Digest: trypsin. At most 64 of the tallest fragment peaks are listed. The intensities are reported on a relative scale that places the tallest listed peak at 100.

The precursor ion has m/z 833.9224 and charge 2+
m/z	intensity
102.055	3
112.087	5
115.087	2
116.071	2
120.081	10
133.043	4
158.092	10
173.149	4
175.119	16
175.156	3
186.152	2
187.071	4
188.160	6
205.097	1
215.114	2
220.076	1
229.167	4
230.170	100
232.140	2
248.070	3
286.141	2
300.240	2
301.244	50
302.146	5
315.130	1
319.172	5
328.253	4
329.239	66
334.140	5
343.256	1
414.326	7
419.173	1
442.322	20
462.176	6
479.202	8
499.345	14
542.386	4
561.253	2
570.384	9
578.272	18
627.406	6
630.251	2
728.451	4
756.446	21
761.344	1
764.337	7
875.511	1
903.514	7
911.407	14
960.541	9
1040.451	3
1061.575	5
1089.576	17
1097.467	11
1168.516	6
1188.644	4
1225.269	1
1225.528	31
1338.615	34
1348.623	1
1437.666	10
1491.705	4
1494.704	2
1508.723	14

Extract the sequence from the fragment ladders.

The precursor, m/z 833.9224 with charge state 2+, has neutral mass 1665.830 Da.

y series read C-terminus first; origin at water plus a proton (19.018):
y1 175.119: +156.101 = R
y2 232.140: +57.021 = G
y3 319.172: +87.032 = S
y4 479.202: +160.030 = C(+57.02)
y5 578.272: +99.070 = V
y ion 764.337: +186.065 = a gap that could be W, or A + D, or E + G
y ion 911.407: +147.070 = F
y ion 1040.451: +129.044 = E
y ion 1097.467: +57.016 = G
y ion 1168.516: +71.049 = A
y ion 1225.528: +57.012 = G
y ion 1338.615: +113.087 = L/I
Last y ion to MH+: 328.22 = V with the terminal +229.16

b ions: N-terminus first, starting mass one proton (1.007):
b1 329.239: +328.232 = V with the terminal +229.16
b2 442.322: +113.083 = L/I
b3 499.345: +57.023 = G
b4 570.384: +71.039 = A
b5 627.406: +57.022 = G
b6 756.446: +129.040 = E
b7 903.514: +147.068 = F
b8 960.541: +57.027 = G
b9 1089.576: +129.035 = E
b10 1188.644: +99.068 = V

Assigned peptide (tmt)-VIGAGEFGEVC(cam)SGR, theoretical mass 1665.835 Da. Telling L from I takes more than these masses.

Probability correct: 99%
Interpreted peaks:
imm E 102.055
imm R-17 112.087
imm F 120.081
imm C(cam) 133.043
y1-17 158.092
y1 175.119
int GE 187.071
int FG 205.097
y2-17 215.114
int C(cam)S-28 220.076
tag ion 230.170
y2 232.140
int C(cam)S 248.070
int GEV 286.141
a1 301.244
y3-17 302.146
int GAGE 315.130
y3 319.172
b1 329.239
int GEF 334.140
a2 414.326
b2 442.322
y4-17 462.176
y4 479.202
b3 499.345
a4 542.386
y5-17 561.253
b4 570.384
y5 578.272
b5 627.406
a6 728.451
b6 756.446
y7 764.337
b7 903.514
y8 911.407
b8 960.541
y9 1040.451
b9 1089.576
y10 1097.467
y11 1168.516
b10 1188.644
y12 1225.528
y13 1338.615